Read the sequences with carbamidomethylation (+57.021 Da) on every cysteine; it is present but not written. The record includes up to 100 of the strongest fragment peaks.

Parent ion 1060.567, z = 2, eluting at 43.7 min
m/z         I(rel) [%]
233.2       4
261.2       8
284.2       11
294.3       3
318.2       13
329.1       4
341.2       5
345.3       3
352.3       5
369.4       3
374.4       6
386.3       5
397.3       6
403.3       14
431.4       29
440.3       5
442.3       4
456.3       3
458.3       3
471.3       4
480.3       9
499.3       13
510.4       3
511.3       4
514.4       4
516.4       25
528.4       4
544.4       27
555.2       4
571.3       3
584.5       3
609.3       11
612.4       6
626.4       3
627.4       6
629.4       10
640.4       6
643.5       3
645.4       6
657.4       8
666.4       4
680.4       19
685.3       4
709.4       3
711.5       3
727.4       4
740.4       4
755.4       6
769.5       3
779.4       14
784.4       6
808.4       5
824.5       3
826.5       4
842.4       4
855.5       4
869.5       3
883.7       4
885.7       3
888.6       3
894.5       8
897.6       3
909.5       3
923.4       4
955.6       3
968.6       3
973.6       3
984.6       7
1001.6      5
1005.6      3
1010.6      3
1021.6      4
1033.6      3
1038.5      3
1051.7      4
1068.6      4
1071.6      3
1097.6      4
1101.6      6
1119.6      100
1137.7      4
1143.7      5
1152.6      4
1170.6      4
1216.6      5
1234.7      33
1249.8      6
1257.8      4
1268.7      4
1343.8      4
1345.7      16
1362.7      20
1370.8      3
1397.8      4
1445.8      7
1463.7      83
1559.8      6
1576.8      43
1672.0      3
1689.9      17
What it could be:
1. LGLFLITQDPQDVAESVFK | 99%
PTMs: none; Theoretical neutral mass: 2119.1201 Da; Share of listed intensity explained: 64%; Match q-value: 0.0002
Marked peaks:
1119.6,y10
1463.7,y13
1576.8,y14
1234.7,y11
431.4,b4
544.4,b5
516.4,a5
1362.7,y12
680.4,y6
1689.9,y15
1345.7,y12-NH3
779.4,y7
403.3,a4
284.2,b3
609.3,y5
629.4,a6
480.3,y4
657.4,b6
894.5,y8
984.6,b9-NH3
1445.8,y13-H2O
1559.8,y14-NH3
1101.6,y10-H2O
1216.6,y11-H2O
1001.6,b9
740.4,b7-H2O
294.3,y2
973.6,a9
1005.6,y9-NH3
869.5,b8-NH3

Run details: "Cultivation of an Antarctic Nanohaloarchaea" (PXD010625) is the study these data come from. Cell pellet bead-beaten in RIPA buffer; proteins separated on 3-8% Tris-acetate gel, silver-stained, sliced by size range, reduced, alkylated, trypsin-digested in gel; nanoLC-MS/MS on Orbitrap Fusion Lumos. Protease: trypsin. Note that the instrument was Orbitrap Fusion Lumos. Expect fragment mass errors of up to 0.5 m/z.